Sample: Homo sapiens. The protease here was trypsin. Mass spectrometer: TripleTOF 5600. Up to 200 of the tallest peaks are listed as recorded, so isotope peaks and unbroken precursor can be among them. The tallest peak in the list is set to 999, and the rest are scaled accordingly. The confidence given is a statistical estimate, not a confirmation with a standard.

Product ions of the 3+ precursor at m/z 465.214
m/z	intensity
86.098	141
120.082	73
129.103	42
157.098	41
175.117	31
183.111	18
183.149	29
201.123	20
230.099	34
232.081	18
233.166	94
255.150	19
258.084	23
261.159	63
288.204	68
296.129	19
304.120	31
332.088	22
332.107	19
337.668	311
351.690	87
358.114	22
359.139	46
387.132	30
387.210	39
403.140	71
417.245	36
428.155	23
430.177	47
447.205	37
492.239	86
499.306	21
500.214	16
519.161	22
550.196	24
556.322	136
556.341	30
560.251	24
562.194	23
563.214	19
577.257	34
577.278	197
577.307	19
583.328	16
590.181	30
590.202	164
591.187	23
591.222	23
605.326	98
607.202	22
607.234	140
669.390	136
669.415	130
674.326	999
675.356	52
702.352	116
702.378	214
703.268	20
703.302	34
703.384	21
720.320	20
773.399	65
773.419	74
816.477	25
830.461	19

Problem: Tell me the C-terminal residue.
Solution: That is arginine (R).

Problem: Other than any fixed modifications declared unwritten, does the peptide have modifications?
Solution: Yes, record carbamidomethylation on C2 and carbamidomethylation on C9.

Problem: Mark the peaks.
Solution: 175.117 y1, 288.204 y2, 417.245 y3, 577.278 y4, 674.326 y5, 337.668 y5^2, 403.140 b4, 607.234 b6, 720.320 b7, 560.251 y4-17, 590.202 b6-17, 387.132 internal PC(+57.02)E, 86.098 imm L/I, 120.082 imm F

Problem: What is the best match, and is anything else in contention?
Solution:
* AC(+57.02)GNFGIPC(+57.02)ELR (confidence 0.99)

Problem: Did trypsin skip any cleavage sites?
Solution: None.

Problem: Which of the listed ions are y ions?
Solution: y1, y2, y3, y4 and y5.